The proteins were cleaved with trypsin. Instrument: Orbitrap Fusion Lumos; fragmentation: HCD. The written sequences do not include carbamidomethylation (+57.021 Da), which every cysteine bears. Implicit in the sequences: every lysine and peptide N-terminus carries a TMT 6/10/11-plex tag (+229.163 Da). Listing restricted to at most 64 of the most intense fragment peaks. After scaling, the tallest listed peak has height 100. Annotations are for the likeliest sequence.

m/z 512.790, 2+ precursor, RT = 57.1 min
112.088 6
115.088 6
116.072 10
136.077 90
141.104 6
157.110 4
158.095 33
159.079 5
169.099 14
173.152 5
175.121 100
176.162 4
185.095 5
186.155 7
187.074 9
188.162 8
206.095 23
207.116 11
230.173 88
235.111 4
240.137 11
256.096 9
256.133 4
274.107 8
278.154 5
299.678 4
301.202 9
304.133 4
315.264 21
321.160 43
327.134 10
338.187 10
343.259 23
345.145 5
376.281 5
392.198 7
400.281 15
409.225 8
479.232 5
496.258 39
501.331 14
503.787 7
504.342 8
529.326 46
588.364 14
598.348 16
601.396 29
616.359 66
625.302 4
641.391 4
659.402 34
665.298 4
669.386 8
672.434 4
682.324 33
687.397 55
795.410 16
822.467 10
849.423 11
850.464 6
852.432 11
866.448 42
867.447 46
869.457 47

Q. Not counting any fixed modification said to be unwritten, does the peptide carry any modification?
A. Modifications to report: none.

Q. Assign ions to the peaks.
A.
175.121,y1
338.187,y2
409.225,y3
496.258,y4
625.302,y5
682.324,y6
343.259,b1
400.281,b2
529.326,b3
616.359,b4
687.397,b5
850.464,b6
157.110,y1-H2O
158.095,y1-NH3
321.160,y2-NH3
392.198,y3-NH3
479.232,y4-NH3
665.298,y6-NH3
598.348,b4-H2O
669.386,b5-H2O
315.264,a1
501.331,a3
588.364,a4
659.402,a5
822.467,a6
503.787,parent-H2O^2
159.079,int. SA
187.074,int. GE
207.116,int. AY-CO
235.111,int. AY
256.096,int. GES-H2O
274.107,int. GES
345.145,int. GESA
112.088,imm R-NH3
136.077,imm Y
230.173,intact tag

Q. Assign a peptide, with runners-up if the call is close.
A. LGESAYR (99%)

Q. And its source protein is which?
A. 4Fe-4S ferredoxin (Dhaf_0249, B8G0P8), residues 171 to 177.